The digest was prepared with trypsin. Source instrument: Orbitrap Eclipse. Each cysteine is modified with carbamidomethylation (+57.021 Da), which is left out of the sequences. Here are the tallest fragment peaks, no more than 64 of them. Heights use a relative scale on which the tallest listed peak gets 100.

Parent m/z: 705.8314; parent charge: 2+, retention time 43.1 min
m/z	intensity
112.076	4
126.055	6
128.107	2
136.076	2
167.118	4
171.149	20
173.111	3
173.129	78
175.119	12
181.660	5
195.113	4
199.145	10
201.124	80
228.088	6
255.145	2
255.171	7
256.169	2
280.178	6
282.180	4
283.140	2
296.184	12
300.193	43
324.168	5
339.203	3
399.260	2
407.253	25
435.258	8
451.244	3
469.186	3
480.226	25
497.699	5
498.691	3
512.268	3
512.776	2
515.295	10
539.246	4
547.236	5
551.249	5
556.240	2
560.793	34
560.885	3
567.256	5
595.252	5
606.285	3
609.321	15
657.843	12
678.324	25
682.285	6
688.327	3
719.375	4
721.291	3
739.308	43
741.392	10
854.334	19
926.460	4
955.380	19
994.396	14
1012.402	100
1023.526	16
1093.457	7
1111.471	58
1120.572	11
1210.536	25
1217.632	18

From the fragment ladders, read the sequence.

Precursor at m/z 705.8314 and 2+, hence neutral mass 1409.648 Da.

y series, read from the C-terminus, starting from water plus a proton (19.018):
y1 175.119: +156.101 = R
y(n) 480.226: +305.107 = a gap, not read here
y(n) 595.252: +115.026 = D
y(n) 682.285: +87.033 = S
y(n) 739.308: +57.023 = G
y(n) 854.334: +115.026 = D
y(n) 955.380: +101.046 = T
y(n) 1012.402: +57.022 = G
y(n) 1111.471: +99.069 = V
y(n) 1210.536: +99.065 = V
Last y ion to whole peptide (MH+): 200.12 = a gap, perhaps L/I + S, or T + V

Series: b; read from: N-terminus; start: a proton (1.007):
b2 201.124: +200.117 = a gap, perhaps L/I + S, or T + V
b3 300.193: +99.069 = V
b4 399.260: +99.067 = V

Together the steps give [200.117 Da]VVGTDGSD[305.107 Da]R, with each open stretch written as its mass.

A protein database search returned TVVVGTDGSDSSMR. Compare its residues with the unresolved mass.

200.117 Da is TV, whose residues add up to 200.116.
305.107 Da is SSM, whose residues add up to 305.105.
Total: 1409.646 Da calculated, 1409.648 Da from the precursor.

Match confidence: secure, 99%
Peak assignments: y10 (1012.402), b2 (201.124), a2 (173.129), y11 (1111.471), y7 (739.308), b3 (300.193), y12 (1210.536), y4 (480.226), VV-CO internal (171.149), y9 (955.380), y8 (854.334), y10-H2O (994.396), y1 (175.119), VV internal (199.145), y11-H2O (1093.457), y6 (682.285), y10-H2O++ (497.699), y11-H2O++ (547.236), y5 (595.252), b3-H2O (282.180), y7-H2O (721.291), y9-H2O++ (469.186), y11++ (556.240), b4 (399.260)